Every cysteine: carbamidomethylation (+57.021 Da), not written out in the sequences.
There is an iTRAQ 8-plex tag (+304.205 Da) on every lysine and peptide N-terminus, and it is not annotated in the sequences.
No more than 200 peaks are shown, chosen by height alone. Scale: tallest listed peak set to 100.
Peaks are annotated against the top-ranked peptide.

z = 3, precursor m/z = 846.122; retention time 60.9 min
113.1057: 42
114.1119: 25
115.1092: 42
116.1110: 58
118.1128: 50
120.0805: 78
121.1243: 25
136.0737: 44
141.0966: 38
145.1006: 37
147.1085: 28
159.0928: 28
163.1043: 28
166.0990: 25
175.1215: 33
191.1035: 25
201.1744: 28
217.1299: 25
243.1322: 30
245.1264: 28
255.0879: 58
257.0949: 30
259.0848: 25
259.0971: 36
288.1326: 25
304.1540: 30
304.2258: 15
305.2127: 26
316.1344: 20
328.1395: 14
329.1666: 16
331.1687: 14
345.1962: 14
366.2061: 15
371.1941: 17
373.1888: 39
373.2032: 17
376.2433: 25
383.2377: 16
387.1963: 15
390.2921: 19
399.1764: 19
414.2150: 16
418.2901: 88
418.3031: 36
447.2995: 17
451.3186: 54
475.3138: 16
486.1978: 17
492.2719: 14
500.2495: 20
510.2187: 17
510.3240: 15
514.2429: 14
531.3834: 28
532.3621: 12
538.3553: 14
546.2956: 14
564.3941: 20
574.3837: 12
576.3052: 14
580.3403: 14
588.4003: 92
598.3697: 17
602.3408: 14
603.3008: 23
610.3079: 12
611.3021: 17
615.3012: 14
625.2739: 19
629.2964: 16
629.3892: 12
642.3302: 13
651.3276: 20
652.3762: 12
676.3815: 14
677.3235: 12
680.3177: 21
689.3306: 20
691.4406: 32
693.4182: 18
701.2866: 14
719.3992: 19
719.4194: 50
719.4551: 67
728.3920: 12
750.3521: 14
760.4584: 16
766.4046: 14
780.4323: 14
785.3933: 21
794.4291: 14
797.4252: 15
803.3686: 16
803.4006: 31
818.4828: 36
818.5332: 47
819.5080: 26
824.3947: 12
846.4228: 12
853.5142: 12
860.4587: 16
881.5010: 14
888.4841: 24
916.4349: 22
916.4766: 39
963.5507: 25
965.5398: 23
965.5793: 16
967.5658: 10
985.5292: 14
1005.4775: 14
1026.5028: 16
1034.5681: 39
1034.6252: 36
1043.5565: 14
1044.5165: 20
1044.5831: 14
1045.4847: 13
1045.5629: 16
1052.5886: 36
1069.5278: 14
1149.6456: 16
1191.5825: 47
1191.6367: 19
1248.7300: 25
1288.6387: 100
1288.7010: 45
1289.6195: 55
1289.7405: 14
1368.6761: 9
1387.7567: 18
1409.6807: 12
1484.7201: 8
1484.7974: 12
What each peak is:
175.1215 → y1 +R
546.2956 → y4 +ELE
803.4006 → y6 +EQ
916.4766 → y7 +L
1044.5165 → y8 +Q
1191.5825 → y9 +F
1288.6387 → y10 +P
1484.7974 → y12 +PV
418.3031 → b1 +I
531.3834 → b2 +L
588.4003 → b3 +G
719.4551 → b4 +M
965.5793 → b6 +VF
1149.6456 → b8 +SP
1248.7300 → b9 +V
329.1666 → y5-NH3(2+)
785.3933 → y6-H2O
1026.5028 → y8-H2O
371.1941 → QLE internal
373.1888 → PFQ internal
305.2127 → tag ion
113.1057 → tag reporter
114.1119 → tag reporter
115.1092 → tag reporter
116.1110 → tag reporter
118.1128 → tag reporter
Peptide call: ILGMVFSPVPFQLEQELER
Estimated probability: 99%
Modified residues: only the fixed ones
Molecular formula: C110[13C]7H186N27[15N]O32S
Monoisotopic mass: 2535.3714 Da
Intensity explained: 28%
Bond coverage: 14 of 18
Neutral mass: 2535.344 Da

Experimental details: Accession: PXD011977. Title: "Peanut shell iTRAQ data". Taxonomy: Arachis hypogaea. The proteins had been digested by trypsin. Acquisition instrument: TripleTOF 5600.